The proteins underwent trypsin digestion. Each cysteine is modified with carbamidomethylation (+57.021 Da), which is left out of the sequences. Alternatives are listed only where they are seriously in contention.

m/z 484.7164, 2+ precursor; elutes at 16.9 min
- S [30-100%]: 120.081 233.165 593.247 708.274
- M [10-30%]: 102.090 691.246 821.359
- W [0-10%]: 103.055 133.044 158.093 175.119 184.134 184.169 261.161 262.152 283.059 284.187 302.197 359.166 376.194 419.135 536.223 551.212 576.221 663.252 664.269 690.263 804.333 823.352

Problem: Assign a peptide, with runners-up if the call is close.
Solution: FLN[Deamidated]GCNSR [secure]

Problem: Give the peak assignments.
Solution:
120.081 → imm. F
133.044 → imm. C(cam)
158.093 → y1-NH3
175.119 → y1
233.165 → a2
261.161 → b2
262.152 → y2
359.166 → b3-NH3
376.194 → y3
419.135 → int(GCNS)
536.223 → y4
576.221 → b5-NH3
593.247 → b5
690.263 → b6-NH3
691.246 → y6-NH3
708.274 → y6
804.333 → y7-NH3
821.359 → y7

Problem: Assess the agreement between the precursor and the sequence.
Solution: Theory gives m/z 484.7164; the error is then +0.1 ppm.

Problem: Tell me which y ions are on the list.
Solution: y1, y2, y3, y4, y6 and y7.

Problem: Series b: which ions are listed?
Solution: b2 and b5.

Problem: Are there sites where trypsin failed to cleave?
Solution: No missed sites.